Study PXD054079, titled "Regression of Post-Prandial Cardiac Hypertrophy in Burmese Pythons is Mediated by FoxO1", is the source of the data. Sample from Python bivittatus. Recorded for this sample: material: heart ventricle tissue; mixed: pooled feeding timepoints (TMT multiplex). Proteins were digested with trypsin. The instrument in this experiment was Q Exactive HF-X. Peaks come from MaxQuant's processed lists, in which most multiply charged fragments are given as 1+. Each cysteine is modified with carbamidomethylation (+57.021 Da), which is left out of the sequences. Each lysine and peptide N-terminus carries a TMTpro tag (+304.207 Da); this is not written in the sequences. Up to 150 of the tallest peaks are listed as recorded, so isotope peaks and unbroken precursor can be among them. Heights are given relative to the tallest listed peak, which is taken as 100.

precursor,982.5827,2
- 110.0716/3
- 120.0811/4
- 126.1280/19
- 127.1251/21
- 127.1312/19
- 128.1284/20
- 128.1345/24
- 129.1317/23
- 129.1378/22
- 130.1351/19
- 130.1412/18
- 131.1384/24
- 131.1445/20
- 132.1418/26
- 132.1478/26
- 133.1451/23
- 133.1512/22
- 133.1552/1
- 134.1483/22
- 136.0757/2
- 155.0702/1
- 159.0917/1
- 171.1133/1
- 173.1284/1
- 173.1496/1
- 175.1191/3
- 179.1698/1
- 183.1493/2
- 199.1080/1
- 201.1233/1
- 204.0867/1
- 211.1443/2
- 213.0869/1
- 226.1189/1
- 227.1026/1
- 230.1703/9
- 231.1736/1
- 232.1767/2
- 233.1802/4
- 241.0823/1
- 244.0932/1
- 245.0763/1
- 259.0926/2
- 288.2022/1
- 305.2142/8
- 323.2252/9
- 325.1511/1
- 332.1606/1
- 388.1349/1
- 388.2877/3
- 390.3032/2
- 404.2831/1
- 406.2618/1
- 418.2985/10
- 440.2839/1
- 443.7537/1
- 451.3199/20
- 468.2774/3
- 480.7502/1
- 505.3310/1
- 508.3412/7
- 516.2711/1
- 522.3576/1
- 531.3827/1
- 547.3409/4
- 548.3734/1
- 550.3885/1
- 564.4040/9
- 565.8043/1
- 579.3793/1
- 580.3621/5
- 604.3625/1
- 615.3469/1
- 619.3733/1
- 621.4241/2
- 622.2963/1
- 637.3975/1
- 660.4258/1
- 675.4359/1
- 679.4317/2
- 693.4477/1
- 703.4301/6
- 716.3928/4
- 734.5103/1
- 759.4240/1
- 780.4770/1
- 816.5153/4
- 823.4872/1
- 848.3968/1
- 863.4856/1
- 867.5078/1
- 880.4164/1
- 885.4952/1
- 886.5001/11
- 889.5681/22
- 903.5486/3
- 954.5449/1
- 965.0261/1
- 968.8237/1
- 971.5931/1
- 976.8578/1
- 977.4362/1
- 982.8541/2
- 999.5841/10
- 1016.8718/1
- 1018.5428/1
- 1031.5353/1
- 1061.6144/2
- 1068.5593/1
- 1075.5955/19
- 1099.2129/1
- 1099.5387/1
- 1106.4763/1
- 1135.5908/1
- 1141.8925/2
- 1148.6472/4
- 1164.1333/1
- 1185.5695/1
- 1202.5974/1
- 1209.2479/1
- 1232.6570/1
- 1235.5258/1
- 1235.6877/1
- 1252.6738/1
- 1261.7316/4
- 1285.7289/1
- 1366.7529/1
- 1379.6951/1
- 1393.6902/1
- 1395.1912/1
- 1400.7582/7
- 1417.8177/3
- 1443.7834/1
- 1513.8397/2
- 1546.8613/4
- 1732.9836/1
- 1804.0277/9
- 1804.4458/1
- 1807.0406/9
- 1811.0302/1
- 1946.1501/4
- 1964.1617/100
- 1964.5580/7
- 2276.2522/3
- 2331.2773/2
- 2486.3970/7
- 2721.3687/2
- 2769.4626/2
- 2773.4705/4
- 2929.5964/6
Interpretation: IEGVLSGDPLDLK (prob. 99%)
Modifications: only the fixed ones
Chemical formula: C76[13C]14H152N16[15N]4O27
Error: +1.1 ppm
Share of listed intensity explained: 73%
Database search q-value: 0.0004
From protein: Polyamine-transporting ATPase 13A3 (LOC103054853, A0A9F5J3P5)
Species: Python bivittatus
Neutral mass: 1963.151 Da
Residues whose order the peaks leave open: G7-D8, P9-L10
Fragment annotation: 451.3199 y1 +K, 564.4040 y2 +L, 679.4317 y3 +D, 889.5681 y5 +PL, 1061.6144 y7 +GD, 1148.6472 y8 +S, 1261.7316 y9 +L, 1417.8177 y11 +GV, 1546.8613 y12 +E, 418.2985 b1 +I, 547.3409 b2 +E, 604.3625 b3 +G, 703.4301 b4 +V, 816.5153 b5 +L, 903.5486 b6 +S, 1075.5955 b8 +GD, 1285.7289 b10 +PL, 1400.7582 b11 +D, 1513.8397 b12 +L, 390.3032 a1, 675.4359 a4, 1964.1617 precursor, 305.2142 intact tag, 126.1280 reporter ion, 127.1251 reporter ion, 127.1312 reporter ion, 128.1284 reporter ion, 128.1345 reporter ion, 129.1317 reporter ion, 129.1378 reporter ion, 130.1351 reporter ion, 130.1412 reporter ion, 131.1384 reporter ion, 131.1445 reporter ion, 132.1418 reporter ion, 132.1478 reporter ion, 133.1451 reporter ion, 133.1512 reporter ion, 133.1552 reporter ion, 134.1483 reporter ion